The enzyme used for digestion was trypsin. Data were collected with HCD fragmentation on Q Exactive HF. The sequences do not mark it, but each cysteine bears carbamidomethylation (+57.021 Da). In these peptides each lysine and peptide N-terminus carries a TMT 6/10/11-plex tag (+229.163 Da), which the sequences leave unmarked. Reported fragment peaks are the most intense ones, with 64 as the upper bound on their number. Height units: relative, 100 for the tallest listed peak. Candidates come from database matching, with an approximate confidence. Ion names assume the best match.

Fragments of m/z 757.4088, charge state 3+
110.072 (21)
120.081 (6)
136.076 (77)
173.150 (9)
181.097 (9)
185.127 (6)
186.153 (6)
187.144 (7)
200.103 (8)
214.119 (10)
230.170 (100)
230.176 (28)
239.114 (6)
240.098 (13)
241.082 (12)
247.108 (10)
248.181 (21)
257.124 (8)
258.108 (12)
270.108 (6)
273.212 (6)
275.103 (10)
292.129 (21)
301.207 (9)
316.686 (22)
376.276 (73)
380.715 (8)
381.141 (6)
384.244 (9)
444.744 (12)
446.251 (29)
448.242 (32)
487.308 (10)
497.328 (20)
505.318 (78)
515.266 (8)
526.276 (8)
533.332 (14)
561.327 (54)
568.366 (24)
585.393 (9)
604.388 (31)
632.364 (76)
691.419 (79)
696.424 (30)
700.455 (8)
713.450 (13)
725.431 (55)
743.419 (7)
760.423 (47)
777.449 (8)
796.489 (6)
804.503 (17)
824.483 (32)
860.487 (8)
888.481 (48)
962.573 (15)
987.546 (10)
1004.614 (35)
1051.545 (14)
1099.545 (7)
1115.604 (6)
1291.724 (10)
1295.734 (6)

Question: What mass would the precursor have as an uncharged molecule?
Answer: Mass (neutral) 2269.205 Da, computed as (m/z − 1.00728) × 3.

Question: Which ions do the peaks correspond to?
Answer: 376.276 -> y1+; 505.318 -> y2+; 604.388 -> y3+; 691.419 -> y4+; 804.503 -> y5+; 962.573 -> y7+; 301.207 -> b1+; 448.242 -> b2+; 561.327 -> b3+; 632.364 -> b4+; 760.423 -> b5+; 888.481 -> b6+; 1051.545 -> b7+; 487.308 -> y2-H2O+; 384.244 -> b2-CH4SO+; 497.328 -> b3-CH4SO+; 568.366 -> b4-CH4SO+; 696.424 -> b5-CH4SO+; 824.483 -> b6-CH4SO+; 987.546 -> b7-CH4SO+; 1115.604 -> b8-CH4SO+; 273.212 -> a1+; 533.332 -> a3+; 860.487 -> a6+; 185.127 -> internal LA; 200.103 -> internal AQ; 240.098 -> internal QE-H2O; 257.124 -> internal QQ; 258.108 -> internal QE; 292.129 -> internal QY; 136.076 -> imm. Y; 230.170 -> cleaved tag

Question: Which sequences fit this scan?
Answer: AM(+15.99)LAQQYQEGTLSVEK
Reliability: confident, 99%

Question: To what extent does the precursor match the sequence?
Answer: m/z calculated: 757.4083. Resulting error: +0.7 ppm.

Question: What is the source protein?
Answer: Epiplakin (EPPK1, P58107), residues 525 to 540.